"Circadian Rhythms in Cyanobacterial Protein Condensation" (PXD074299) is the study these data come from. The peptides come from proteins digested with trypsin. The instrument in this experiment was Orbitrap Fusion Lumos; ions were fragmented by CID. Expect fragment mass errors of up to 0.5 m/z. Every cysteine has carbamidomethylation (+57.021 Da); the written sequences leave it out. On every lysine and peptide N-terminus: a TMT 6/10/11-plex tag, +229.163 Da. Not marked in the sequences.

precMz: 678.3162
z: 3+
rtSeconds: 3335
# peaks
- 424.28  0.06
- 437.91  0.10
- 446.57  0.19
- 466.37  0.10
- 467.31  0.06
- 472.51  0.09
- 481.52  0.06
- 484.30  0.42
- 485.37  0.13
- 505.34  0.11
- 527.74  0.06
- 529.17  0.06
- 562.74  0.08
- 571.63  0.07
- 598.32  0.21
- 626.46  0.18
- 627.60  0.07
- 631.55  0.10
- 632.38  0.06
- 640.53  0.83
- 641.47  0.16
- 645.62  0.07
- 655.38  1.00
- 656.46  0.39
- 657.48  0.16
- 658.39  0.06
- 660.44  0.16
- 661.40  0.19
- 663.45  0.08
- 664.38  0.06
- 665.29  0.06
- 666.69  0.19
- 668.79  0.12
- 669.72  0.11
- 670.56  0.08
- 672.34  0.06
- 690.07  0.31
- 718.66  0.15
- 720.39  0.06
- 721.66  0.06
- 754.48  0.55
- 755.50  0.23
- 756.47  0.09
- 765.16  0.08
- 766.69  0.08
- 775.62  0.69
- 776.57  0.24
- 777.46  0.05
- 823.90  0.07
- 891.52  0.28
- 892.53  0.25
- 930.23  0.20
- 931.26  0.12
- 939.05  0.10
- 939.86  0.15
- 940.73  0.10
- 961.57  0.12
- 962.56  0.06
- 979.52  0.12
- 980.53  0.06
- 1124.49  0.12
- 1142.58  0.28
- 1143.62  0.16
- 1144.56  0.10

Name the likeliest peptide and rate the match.
  CDSAGTASYHVGNPPDR (prob. 99%)

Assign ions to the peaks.
655.38 (y6); 640.53 (b10++); 775.62 (b13++); 754.48 (y7); 484.30 (y4); 656.46 (y6 13C); 690.07 (b11++); 1142.58 (b9); 891.52 (y8); 755.50 (y7 13C); 598.32 (y5); 930.23 (b16++); 446.57 (y8++); 1143.62 (b9 13C); 718.66 (b12++); 485.37 (y4 13C); 979.52 (b8); 505.34 (b2); 631.55 (b10-H2O++); 765.16 (y15++); 663.45 (b4); 823.90 (b14++); 720.39 (b5); 980.53 (b8 13C); 527.74 (y9++); 721.66 (y14++)

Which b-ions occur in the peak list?
b2, b4, b5, b8, b9, b10, b11, b12, b13, b14 and b16.

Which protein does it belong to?
protein-tyrosine-phosphatase (sek0007, Q8GMS9), residues 64 to 80; number of other genes with the same peptide: 1.

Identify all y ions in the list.
y4, y5, y6, y7, y8, y9, y14 and y15.